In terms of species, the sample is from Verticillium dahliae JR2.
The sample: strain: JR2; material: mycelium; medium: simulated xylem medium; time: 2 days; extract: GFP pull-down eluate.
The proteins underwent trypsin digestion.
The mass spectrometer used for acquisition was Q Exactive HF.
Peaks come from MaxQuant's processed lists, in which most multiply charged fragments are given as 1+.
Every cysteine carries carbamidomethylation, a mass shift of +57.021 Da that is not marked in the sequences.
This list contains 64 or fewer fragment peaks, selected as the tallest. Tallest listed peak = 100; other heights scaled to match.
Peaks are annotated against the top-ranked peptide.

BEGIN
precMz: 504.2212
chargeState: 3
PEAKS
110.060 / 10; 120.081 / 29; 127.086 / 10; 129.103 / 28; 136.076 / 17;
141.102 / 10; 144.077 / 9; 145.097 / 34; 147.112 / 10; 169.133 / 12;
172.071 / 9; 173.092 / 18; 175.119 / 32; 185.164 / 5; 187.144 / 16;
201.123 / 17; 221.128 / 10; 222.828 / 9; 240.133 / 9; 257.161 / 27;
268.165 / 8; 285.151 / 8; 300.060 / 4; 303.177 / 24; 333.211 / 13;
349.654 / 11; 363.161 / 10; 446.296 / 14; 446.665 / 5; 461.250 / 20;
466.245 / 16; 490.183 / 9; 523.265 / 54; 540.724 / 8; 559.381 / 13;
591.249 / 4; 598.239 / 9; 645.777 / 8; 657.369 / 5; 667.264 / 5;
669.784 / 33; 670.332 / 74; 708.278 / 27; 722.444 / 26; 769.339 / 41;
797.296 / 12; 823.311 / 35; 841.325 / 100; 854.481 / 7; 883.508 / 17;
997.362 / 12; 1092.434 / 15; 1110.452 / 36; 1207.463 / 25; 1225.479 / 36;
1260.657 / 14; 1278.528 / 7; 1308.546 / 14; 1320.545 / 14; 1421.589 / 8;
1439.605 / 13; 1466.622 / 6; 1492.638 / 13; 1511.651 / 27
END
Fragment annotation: 175.119 [y1], 303.177 [y3], 466.245 [y4], 523.265 [y5], 670.332 [y6], 823.311 [y7], 997.362 [y9], 1110.452 [y10], 1225.479 [y11], 669.784 [y12++], 1439.605 [y13], 173.092 [b2], 841.325 [b8], 446.665 [y8-H2O++], 490.183 [y9-H2O++], 1092.434 [y10-H2O], 1207.463 [y11-H2O], 1320.545 [y12-H2O], 1421.589 [y13-H2O], 268.165 [b3-H2O], 145.097 [a2], 201.123 [int. IS], 120.081 [imm F], 136.076 [imm Y]
Best candidate: ATLDISSDFGYGAR and a calcium ion in place of two protons (+37.947 Da), position not fixed by the fragments - 90%
Measured neutral mass: 1509.642 Da